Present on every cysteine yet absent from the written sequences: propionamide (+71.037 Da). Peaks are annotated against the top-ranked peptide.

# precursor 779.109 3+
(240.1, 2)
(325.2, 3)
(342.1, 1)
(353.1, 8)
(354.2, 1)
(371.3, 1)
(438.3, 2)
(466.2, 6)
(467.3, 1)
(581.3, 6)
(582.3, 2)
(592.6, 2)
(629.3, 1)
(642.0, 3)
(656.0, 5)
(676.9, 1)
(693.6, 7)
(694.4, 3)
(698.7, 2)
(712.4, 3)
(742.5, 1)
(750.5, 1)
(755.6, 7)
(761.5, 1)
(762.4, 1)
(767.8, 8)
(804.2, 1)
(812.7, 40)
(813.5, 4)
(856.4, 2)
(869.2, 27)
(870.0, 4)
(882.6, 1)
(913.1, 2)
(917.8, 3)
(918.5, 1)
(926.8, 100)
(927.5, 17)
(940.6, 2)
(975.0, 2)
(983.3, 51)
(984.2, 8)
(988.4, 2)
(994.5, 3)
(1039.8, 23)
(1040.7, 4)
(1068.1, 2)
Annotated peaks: y10++ = 592.6, y11++ +V = 642.0, y13++ +NL = 755.6, y14++ +N = 812.7, y15++ +I = 869.2, y16++ +D = 926.8, y17++ +I = 983.3, y17+++ = 656.0, y18++ +I = 1039.8, y18+++ = 693.6, b6 = 712.4, b3-H2O = 353.1, b5-H2O = 581.3, b3-H2O isotope = 354.2, b5-H2O isotope = 582.3
Proposed peptide: EQIIDINNLVQVVDRLNLAR (confidence 0.99)
Modifications: none | Chemical formula: C101H175N31O32 | Calculated monoisotopic mass: 2334.3019 Da | Order not shown by the fragments: E1-Q2, N8-L9, Q11-R20

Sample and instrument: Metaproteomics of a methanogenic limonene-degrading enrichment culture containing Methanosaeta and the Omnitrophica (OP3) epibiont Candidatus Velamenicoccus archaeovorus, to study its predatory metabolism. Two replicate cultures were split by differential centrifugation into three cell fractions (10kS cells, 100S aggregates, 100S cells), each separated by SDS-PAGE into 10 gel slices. Recorded for this sample: run type: fraction series; organism: Methanosaeta and Candidatus Velamenicoccus archaeovorus (enrichment culture); material: cells; medium: methanogenic medium with limonene as carbon source; fraction: gel slice 10. The peptides come from proteins digested with trypsin. For these measurements the instrument was LTQ Orbitrap Velos and fragmentation was done by CID. Fragment m/z values are accurate only to about 0.5.